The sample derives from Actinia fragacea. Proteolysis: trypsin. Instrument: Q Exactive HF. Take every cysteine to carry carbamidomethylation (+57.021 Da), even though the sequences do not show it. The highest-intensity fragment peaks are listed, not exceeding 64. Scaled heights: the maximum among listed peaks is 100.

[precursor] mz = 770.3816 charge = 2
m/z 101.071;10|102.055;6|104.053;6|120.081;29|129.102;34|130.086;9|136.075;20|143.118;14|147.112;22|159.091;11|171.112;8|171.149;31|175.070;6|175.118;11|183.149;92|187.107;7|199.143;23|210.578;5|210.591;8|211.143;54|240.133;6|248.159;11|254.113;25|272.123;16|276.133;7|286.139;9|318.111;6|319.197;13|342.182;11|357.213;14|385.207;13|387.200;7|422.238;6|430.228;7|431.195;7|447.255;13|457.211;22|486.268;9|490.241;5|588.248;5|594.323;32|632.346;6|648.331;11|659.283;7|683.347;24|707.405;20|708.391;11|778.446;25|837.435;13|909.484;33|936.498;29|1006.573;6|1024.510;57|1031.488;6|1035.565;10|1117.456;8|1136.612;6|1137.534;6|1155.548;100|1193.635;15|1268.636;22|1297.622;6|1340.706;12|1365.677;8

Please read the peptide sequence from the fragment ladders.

The precursor's neutral mass is 1538.749 Da, given m/z 770.3816 and charge 2+.

In the y series, reading runs from the C-terminus and begins at water plus a proton (19.018):
y1 147.112: +128.094 = K
y2 248.159: +101.047 = T
y3 319.197: +71.038 = A
y4 447.255: +128.058 = Q
y5 594.323: +147.068 = F
y6 707.405: +113.082 = L/I
y7 778.446: +71.041 = A
y8 909.484: +131.038 = M
y9 1024.510: +115.026 = D
y10 1155.548: +131.038 = M
y11 1268.636: +113.088 = L/I
y12 1365.677: +97.041 = P
From the last y ion to the intact peptide (MH+): 174.08 = perhaps S + S

From a start of one proton (1.007), the b ions read from the N-terminal end:
b2 175.070: +174.063 = perhaps S + S
b3 272.123: +97.053 = P
b4 385.207: +113.084 = L/I

These singly charged ions give only part of the sequence: <174.063>PLMDMALFQATK. L = Leu or Ile.

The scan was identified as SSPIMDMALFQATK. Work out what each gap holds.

174.063 = SS (calculated 174.064)
The whole peptide comes to 1538.747 Da, against 1538.749 measured.

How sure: high
Assignments: 1155.548 [y10], 183.149 [int. PI-CO], 1024.510 [y9], 211.143 [int. PI], 129.102 [y1-H2O], 909.484 [y8], 594.323 [y5], 120.081 [F immonium], 254.113 [b3-H2O], 778.446 [y7], 683.347 [y12^2], 457.211 [int. PIMD], 147.112 [y1], 1268.636 [y11], 707.405 [y6], 272.123 [b3], 357.213 [a4], 319.197 [y3], 447.255 [y4], 385.207 [b4], 248.159 [y2], 342.182 [int. PIM], 101.071 [Q immonium], 130.086 [y1-NH3], 1365.677 [y12], 276.133 [int. FQ], 430.228 [y4-NH3], 659.283 [int. PIMDMA], 431.195 [int. DMAL], 104.053 [M immonium], 1137.534 [y10-H2O], 175.070 [b2], 318.111 [int. DMA], 588.248 [int. PIMDM]